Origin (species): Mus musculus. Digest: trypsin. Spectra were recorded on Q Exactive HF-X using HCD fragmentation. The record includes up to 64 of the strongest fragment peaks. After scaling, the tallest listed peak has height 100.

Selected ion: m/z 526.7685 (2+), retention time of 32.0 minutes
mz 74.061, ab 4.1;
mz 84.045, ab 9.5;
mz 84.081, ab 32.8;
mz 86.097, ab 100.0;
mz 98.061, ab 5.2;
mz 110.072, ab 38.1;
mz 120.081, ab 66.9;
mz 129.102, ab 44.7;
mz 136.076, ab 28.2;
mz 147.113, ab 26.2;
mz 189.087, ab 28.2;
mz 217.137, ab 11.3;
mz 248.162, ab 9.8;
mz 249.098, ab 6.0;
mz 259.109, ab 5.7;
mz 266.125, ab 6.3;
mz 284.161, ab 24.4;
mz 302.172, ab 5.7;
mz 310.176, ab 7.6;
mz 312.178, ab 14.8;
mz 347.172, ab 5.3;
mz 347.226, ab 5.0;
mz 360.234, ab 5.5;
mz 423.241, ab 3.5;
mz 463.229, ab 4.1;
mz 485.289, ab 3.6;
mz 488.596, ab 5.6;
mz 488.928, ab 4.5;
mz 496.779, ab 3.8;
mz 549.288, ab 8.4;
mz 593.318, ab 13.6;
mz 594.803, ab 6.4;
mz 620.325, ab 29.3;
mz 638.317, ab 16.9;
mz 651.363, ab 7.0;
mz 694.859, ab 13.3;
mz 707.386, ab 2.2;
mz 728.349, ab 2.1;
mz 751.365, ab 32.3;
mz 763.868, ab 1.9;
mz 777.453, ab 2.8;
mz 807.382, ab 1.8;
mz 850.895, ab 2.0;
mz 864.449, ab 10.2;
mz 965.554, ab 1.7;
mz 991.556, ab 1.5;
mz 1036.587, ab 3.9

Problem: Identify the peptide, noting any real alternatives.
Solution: STIMASDVTK (confidence 99%)

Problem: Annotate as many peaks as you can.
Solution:
m/z 86.097: imm(L/I)
m/z 129.102: y1-H2O+
m/z 84.081: imm(K-NH3)
m/z 751.365: y7+
m/z 620.325: y6+
m/z 189.087: b2+
m/z 147.113: y1+
m/z 284.161: b3-H2O+
m/z 864.449: y8+
m/z 248.162: y2+
m/z 549.288: y5+
m/z 302.172: b3+
m/z 347.226: y3+
m/z 74.061: imm(T)

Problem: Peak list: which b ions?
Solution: b2 and b3.

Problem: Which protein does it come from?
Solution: E3 ubiquitin-protein ligase RNF213 (Rnf213, E9Q555), residues 3407 to 3416.

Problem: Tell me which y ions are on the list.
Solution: y1, y2, y3, y5, y6, y7 and y8.